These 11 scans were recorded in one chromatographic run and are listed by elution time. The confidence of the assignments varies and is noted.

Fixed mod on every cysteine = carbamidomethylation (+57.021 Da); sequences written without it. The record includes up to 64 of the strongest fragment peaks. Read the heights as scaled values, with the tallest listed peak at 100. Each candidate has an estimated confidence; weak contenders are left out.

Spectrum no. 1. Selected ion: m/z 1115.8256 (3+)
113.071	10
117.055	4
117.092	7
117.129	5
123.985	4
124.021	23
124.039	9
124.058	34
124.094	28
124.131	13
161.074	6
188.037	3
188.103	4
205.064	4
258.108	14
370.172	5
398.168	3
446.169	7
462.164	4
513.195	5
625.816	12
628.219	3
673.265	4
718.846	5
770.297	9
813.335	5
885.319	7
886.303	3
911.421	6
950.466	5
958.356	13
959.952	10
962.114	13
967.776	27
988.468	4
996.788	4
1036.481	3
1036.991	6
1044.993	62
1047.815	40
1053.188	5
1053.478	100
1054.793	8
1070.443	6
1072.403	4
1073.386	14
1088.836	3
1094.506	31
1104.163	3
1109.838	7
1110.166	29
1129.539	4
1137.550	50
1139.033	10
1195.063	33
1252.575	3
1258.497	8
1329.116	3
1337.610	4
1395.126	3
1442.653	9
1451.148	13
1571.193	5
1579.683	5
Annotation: 950.466 [y10] | 625.816 [y13^2] | 718.846 [y15^2] | 911.421 [y19^2] | 959.952 [y20^2] | 988.468 [y21^2] | 1044.993 [y22^2] | 1137.550 [y24^2] | 1195.063 [y25^2] | 1329.116 [y28^2] | 1442.653 [y31^2] | 1571.193 [y34^2] | 1047.815 [y34^3] | 205.064 [b2] | 462.164 [b5] | 1072.403 [b12] | 1036.481 [y22-NH3^2] | 398.168 [b5-CH4SO] | 1109.838 [precursor-H2O^3] | 1110.166 [precursor-NH3^3] | 258.108 [int. P(ox)GS] | 1036.991 [y22-NH3^2 isotope]
Plausible peptides:
  GM(ox)P(ox)GSP(ox)GGPGNDGKP(ox)GPP(ox)GSQGESGRP(ox)GPP(ox)GPSGPR (doubtful)
Precursor neutral mass: 3344.455 Da

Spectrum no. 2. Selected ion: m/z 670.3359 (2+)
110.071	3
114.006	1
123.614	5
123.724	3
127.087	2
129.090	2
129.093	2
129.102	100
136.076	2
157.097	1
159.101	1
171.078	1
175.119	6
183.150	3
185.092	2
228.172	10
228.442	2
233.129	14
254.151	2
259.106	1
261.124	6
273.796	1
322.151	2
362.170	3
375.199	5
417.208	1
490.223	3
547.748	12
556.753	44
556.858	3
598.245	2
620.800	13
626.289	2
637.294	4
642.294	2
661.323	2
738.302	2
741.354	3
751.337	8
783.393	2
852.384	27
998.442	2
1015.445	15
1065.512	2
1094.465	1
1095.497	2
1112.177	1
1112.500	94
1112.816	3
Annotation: 175.119 [y1] | 375.199 [y3] | 490.223 [y4] | 637.294 [y5] | 751.337 [y6] | 852.384 [y7] | 1015.445 [y8] | 1112.500 [y9] | 556.753 [y9^2] | 620.800 [y10^2] | 228.172 [b2] | 547.748 [y9-H2O^2] | 417.208 [b7-NH3^2] | 233.129 [int. PY-CO] | 261.124 [int. PY] | 362.170 [int. PYT] | 136.076 [imm(Y)]
Plausible peptides:
  VKPYTNFDAER (confident)
Modifications: none
Chemical formula: C60H90N16O19
Theoretical neutral mass: 1338.6568 Da
Precursor neutral mass: 1338.657 Da

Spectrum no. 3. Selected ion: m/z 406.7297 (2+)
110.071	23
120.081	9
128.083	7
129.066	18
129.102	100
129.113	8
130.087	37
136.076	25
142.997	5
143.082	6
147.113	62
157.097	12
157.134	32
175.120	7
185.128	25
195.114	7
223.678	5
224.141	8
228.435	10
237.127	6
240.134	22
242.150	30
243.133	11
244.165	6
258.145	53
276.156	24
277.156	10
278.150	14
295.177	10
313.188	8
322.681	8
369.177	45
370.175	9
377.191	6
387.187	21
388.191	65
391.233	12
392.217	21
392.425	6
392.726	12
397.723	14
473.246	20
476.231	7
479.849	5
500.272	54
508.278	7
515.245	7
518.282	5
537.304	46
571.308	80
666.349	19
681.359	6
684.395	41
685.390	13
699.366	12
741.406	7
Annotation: 147.113 [y1] | 258.145 [y2] | 387.187 [y3] | 500.272 [y4] | 571.308 [y5] | 684.395 [y6] | 129.066 [b2] | 242.150 [b3] | 313.188 [b4] | 666.349 [b7] | 129.102 [y1-H2O] | 130.087 [y1-NH3] | 240.134 [y2-H2O] | 369.177 [y3-H2O] | 277.156 [y5-H2O^2] | 224.141 [b3-H2O] | 295.177 [b4-H2O] | 537.304 [b6-H2O] | 397.723 [precursor-H2O^2] | 157.134 [int. AL-CO] | 185.128 [int. AL] | 243.133 [int. LE]
Plausible peptides:
  GALALEE(-h2o)K (tentative)
  GALALE(-h2o)EK (doubtful)
Precursor neutral mass: 811.445 Da

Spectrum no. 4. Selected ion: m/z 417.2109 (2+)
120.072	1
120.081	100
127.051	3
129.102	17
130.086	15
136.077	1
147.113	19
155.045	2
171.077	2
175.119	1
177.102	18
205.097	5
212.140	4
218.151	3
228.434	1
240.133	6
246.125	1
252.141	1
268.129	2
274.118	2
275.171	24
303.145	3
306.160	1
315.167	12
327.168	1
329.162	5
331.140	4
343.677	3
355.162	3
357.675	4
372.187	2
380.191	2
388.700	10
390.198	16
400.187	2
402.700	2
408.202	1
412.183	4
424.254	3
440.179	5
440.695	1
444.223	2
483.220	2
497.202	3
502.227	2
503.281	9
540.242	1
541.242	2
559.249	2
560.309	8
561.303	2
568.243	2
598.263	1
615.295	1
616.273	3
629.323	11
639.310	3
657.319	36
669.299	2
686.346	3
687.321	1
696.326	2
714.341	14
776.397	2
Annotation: 147.113 [y1] | 218.151 [y2] | 275.171 [y3] | 390.198 [y4] | 503.281 [y5] | 252.141 [y5^2] | 560.309 [y6] | 629.323 [y7] | 315.167 [y7^2] | 776.397 [y8] | 388.700 [y8^2] | 205.097 [b2] | 274.118 [b3] | 331.140 [b4] | 444.223 [b5] | 559.249 [b6] | 616.273 [b7] | 129.102 [y1-H2O] | 130.086 [y1-NH3] | 372.187 [y4-H2O] | 306.160 [y7-H2O^2] | 380.191 [y8-NH3^2] | 541.242 [b6-H2O] | 598.263 [b7-H2O] | 669.299 [b8-H2O] | 177.102 [a2] | 246.125 [a3] | 303.145 [a4] | 408.202 [precursor-H2O^2] | 127.051 [int. S(-h2o)G] | 240.133 [int. S(-h2o)GL] | 355.162 [int. S(-h2o)GLD] | 120.081 [imm(F)]
Plausible peptides:
  GFS(-h2o)GLDGAK (fairly confident)
Modifications: dehydration on S3
Chemical formula: C37H56N10O12
Theoretical neutral mass: 832.4079 Da
Precursor neutral mass: 832.407 Da

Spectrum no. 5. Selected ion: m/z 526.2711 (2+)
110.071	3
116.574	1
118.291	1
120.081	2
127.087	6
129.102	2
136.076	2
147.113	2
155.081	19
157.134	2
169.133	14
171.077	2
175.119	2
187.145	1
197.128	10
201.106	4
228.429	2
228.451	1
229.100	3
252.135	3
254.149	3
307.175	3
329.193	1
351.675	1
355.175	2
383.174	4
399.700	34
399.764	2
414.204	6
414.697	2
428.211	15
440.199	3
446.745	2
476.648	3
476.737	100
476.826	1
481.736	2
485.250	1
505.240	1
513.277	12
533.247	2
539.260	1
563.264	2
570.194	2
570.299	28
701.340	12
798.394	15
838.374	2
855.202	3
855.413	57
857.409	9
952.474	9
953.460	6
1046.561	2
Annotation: 175.119 [y1] | 329.193 [y3] | 513.277 [y5] | 570.299 [y6] | 701.340 [y7] | 798.394 [y8] | 399.700 [y8^2] | 855.413 [y9] | 428.211 [y9^2] | 952.474 [y10] | 476.737 [y10^2] | 197.128 [b2] | 254.149 [b3] | 539.260 [b6] | 169.133 [a2] | 127.087 [int. PG-CO] | 155.081 [int. PG] | 201.106 [int. PM-CO] | 229.100 [int. PM] | 252.135 [int. PGP] | 383.174 [int. PGPM] | 440.199 [int. PGPMG]
Plausible peptides:
  VPGPMGPSGPR (confident)
Modifications: none
Chemical formula: C45H74N14O13S
Theoretical neutral mass: 1050.5280 Da
Precursor neutral mass: 1050.528 Da

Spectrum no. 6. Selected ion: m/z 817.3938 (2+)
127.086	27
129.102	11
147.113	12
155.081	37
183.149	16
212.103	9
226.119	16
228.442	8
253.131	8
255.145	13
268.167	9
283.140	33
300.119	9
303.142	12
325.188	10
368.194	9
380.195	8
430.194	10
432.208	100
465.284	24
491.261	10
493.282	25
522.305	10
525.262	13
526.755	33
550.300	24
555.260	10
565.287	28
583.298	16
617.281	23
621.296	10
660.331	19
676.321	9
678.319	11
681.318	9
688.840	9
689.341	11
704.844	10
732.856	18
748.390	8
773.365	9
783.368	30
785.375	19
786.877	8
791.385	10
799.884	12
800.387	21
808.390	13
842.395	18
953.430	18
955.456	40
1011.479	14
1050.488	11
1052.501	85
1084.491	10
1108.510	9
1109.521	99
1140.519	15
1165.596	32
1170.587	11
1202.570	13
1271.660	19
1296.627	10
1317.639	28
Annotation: no assignments
Plausible peptides: no confident match
Precursor neutral mass: 1632.773 Da

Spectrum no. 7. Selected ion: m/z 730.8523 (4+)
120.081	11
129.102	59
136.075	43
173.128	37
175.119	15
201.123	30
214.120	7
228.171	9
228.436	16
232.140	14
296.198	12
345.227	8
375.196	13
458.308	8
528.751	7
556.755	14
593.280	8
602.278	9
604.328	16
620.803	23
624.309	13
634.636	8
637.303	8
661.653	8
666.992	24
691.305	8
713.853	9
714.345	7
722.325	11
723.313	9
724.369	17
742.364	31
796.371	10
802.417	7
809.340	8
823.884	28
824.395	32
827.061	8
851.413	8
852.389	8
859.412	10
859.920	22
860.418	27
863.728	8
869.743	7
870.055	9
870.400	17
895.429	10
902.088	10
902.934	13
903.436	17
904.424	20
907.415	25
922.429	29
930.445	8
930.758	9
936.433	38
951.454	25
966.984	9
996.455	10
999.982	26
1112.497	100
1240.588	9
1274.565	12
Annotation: 175.119 [y1] | 375.196 [y3] | 637.303 [y5] | 852.389 [y7] | 1112.497 [y9] | 556.755 [y9^2] | 1240.588 [y10] | 620.803 [y10^2] | 713.853 [y12^2] | 742.364 [y13^2] | 823.884 [y14^2] | 859.412 [y15^2] | 902.934 [y16^2] | 951.454 [y17^2] | 634.636 [y17^3] | 999.982 [y18^2] | 666.992 [y18^3] | 869.743 [y24^3] | 907.415 [y25^3] | 936.433 [y26^3] | 201.123 [b2] | 922.429 [b9] | 602.278 [b12^2] | 296.198 [b3-H2O] | 904.424 [b9-H2O] | 593.280 [b12-H2O^2] | 173.128 [a2] | 228.171 [int. VK] | 120.081 [imm(F)] | 136.075 [imm(Y)] | 903.436 [y16^2 isotope]
Plausible peptides:
  LSLEGDHST(-h2o)PPSAYGSVKPYTNFDAER (doubtful)
  LSLEGDHS(-h2o)TPPSAYGSVKPYTNFDAER (doubtful)
  LSLEGD(-h2o)HSTPPSAYGSVKPYTNFDAER (doubtful)
  LSLE(-h2o)GDHSTPPSAYGSVKPYTNFDAER (doubtful)
Precursor neutral mass: 2919.380 Da

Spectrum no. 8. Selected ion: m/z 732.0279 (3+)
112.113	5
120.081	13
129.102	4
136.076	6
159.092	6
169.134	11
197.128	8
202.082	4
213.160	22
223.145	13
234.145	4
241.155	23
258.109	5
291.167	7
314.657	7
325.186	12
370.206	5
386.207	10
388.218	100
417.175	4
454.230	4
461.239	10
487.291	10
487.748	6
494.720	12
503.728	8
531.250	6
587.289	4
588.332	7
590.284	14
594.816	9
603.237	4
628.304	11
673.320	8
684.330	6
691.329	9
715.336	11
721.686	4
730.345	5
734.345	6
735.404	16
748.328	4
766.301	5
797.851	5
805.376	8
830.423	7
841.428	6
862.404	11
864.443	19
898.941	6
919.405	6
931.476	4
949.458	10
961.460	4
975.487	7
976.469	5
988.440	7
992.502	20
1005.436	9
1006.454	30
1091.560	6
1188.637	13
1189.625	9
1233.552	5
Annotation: 234.145 [y2] | 291.167 [y3] | 388.218 [y4] | 487.291 [y5] | 588.332 [y6] | 735.404 [y7] | 864.443 [y8] | 992.502 [y9] | 1091.560 [y10] | 1188.637 [y11] | 594.816 [y11^2] | 241.155 [b2] | 461.239 [b4] | 590.284 [b5] | 691.329 [b6] | 805.376 [b8] | 919.405 [b9] | 1006.454 [b10] | 129.102 [y1-H2O] | 370.206 [y4-H2O] | 975.487 [y9-NH3] | 487.748 [y9-H2O^2] | 223.145 [b2-H2O] | 386.207 [b3-H2O] | 673.320 [b6-H2O] | 730.345 [b7-H2O] | 988.440 [b10-H2O] | 112.113 [a1] | 213.160 [a2] | 169.134 [int. PV-CO] | 197.128 [int. PV] | 202.082 [int. NS] | 258.109 [int. QE] | 325.186 [int. PVQ] | 454.230 [int. PVQE] | 120.081 [imm(F)] | 136.076 [imm(Y)]
Plausible peptides:
  (+26)-ITYGETGGNSPVQEFTVPGSK (fairly confident)
Modifications: an acetaldehyde adduct on the N-terminus
Theoretical neutral mass: 2193.0590 Da
Precursor neutral mass: 2193.062 Da

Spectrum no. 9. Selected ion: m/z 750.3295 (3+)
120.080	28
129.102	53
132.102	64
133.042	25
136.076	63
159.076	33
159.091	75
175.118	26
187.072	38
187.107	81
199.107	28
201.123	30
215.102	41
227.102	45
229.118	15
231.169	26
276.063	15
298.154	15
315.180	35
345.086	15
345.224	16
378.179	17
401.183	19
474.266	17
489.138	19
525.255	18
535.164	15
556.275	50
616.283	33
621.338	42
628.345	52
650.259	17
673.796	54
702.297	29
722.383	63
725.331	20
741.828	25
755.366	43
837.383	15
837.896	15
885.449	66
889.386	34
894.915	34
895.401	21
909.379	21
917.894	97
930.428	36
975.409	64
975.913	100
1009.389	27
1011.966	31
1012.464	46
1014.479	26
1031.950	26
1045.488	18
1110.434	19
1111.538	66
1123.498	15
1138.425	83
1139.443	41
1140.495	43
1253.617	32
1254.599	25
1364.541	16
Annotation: 175.118 [y1] | 345.224 [y3] | 474.266 [y4] | 621.338 [y5] | 722.383 [y6] | 885.449 [y7] | 1014.479 [y8] | 1111.538 [y9] | 556.275 [y9^2] | 889.386 [y15^2] | 917.894 [y16^2] | 975.409 [y17^2] | 1031.950 [y18^2] | 187.072 [b2] | 1009.389 [b10] | 1138.425 [b11] | 1364.541 [b13] | 909.379 [y16-NH3^2] | 159.076 [a2] | 1110.434 [a11] | 120.080 [imm(F)] | 136.076 [imm(Y)] | 975.913 [y17^2 isotope]
Plausible peptides:
  DALDGPSMEAEPEYTFEGLR, carrying a sodium ion in place of a proton (+21.982 Da) at an undetermined site (fairly confident)
Precursor neutral mass: 2247.967 Da

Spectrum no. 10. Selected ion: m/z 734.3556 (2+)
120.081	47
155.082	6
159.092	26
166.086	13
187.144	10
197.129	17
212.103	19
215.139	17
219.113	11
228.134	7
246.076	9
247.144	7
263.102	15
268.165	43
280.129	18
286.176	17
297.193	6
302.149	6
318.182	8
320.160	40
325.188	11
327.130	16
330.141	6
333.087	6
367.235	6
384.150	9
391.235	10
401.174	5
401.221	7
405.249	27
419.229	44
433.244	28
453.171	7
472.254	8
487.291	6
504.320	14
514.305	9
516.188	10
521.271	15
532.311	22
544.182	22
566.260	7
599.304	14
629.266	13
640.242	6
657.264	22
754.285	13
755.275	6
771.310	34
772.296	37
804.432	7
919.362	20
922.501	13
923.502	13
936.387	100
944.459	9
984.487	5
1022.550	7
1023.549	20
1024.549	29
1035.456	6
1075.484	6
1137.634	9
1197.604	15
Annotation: 166.086 [y1] | 280.129 [y2] | 936.387 [y8] | 1035.456 [y9] | 215.139 [b2] | 286.176 [b3] | 433.244 [b4] | 532.311 [b5] | 1075.484 [b10] | 263.102 [y2-NH3] | 919.362 [y8-NH3] | 197.129 [b2-H2O] | 268.165 [b3-H2O] | 514.305 [b5-H2O] | 187.144 [a2] | 405.249 [a4] | 504.320 [a5] | 302.149 [int. TAF-H2O] | 318.182 [int. AFV] | 320.160 [int. TAF] | 327.130 [int. PND] | 333.087 [int. DGC] | 384.150 [int. PNDG] | 419.229 [int. TAFV] | 544.182 [int. PNDGC] | 657.264 [int. PNDGCL] | 120.081 [imm(F)]
Plausible peptides:
  ITAFVPNDGCLNF (fairly confident)
Modifications: only the fixed ones
Chemical formula: C66H98N16O20S
Theoretical neutral mass: 1466.6864 Da
Precursor neutral mass: 1466.697 Da

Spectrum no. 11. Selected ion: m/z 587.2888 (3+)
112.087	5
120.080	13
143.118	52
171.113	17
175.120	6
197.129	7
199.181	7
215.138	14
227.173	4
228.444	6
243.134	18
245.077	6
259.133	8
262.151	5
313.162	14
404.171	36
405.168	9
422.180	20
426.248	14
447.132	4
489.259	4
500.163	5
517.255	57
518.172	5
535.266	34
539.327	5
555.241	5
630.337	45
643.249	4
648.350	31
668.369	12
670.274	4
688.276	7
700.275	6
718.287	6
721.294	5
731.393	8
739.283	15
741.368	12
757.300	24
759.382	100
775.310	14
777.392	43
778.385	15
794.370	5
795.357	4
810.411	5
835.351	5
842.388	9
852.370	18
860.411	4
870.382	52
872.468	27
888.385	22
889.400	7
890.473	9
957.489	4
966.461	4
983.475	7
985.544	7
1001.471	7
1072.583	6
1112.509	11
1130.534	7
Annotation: 175.120 [y1] | 404.171 [y3] | 517.255 [y4] | 259.133 [y4^2] | 630.337 [y5] | 759.382 [y6] | 872.468 [y7] | 985.544 [y8] | 1072.583 [y9] | 171.113 [b2] | 688.276 [b7] | 775.310 [b8] | 888.385 [b9] | 1001.471 [b10] | 1130.534 [b11] | 741.368 [y6-H2O] | 555.241 [b6-H2O] | 670.274 [b7-H2O] | 757.300 [b8-H2O] | 870.382 [b9-H2O] | 983.475 [b10-H2O] | 1112.509 [b11-H2O] | 143.118 [a2] | 199.181 [int. LI-CO] | 215.138 [int. IE-CO] | 227.173 [int. LI] | 243.134 [int. IE] | 245.077 [int. DE] | 112.087 [imm(R-NH3)]
Plausible peptides:
  GLGTDEDSLIEIICS(-h2o)R (tentative)
  GLGTDEDSLIE(-h2o)IICSR (tentative)
Precursor neutral mass: 1758.845 Da

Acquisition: Taxon: Rattus norvegicus. Sample details: material: decellularized polycaprolactone fiber reinforced biotube. Protease used: trypsin. Instrument used: Orbitrap Fusion. Fragmentation used: HCD.